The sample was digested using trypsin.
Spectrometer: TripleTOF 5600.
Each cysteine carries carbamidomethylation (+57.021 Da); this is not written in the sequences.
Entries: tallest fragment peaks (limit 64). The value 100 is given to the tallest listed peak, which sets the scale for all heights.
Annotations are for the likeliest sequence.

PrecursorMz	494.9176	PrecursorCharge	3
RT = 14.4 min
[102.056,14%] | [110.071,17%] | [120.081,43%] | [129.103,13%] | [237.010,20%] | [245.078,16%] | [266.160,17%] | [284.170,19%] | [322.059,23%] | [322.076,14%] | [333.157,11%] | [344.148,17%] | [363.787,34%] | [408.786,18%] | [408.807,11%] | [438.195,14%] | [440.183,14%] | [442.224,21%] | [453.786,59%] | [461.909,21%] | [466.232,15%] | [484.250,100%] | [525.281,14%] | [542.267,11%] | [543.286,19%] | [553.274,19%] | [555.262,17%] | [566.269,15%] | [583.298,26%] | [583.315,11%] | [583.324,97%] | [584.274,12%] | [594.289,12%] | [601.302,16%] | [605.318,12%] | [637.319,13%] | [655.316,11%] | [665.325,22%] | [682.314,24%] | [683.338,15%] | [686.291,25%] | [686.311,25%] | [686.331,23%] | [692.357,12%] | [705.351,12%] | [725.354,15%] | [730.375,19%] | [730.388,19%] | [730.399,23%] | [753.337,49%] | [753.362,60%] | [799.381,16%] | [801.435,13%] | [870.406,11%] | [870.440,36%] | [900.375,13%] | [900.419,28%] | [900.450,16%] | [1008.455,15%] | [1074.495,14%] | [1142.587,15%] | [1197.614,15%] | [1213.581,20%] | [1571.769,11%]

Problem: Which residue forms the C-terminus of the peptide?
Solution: Lysine, written K.

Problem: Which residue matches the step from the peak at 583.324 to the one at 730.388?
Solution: Gap: 147.064 | Match: phenylalanine (F) | Residue mass: 147.068

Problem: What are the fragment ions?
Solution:
284.17,y2
484.25,y4
583.32,y5
730.39,y6
801.44,y7
601.30,y11(2+)
440.18,b5
553.27,b6
682.31,b7
753.36,b8
900.42,b9
129.10,y1-H2O
266.16,y2-H2O
466.23,y4-H2O
525.28,a6
725.35,a8
102.06,imm. E
110.07,imm. H
120.08,imm. F

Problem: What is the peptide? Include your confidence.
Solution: SGHGTIEAFVAEHK
Confidence in the match: secure

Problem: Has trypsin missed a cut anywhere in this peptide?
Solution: There are none.

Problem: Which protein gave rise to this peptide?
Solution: Prophenoloxidase 3 (C7M84_010442, A0A3R7M2M8), residues 683 to 696.

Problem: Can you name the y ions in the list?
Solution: y2, y4, y5, y6, y7 and y11.

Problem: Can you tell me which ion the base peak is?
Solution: m/z 484.250 is assigned as y4, that is, the last 4 residues (AEHK), charge 1+.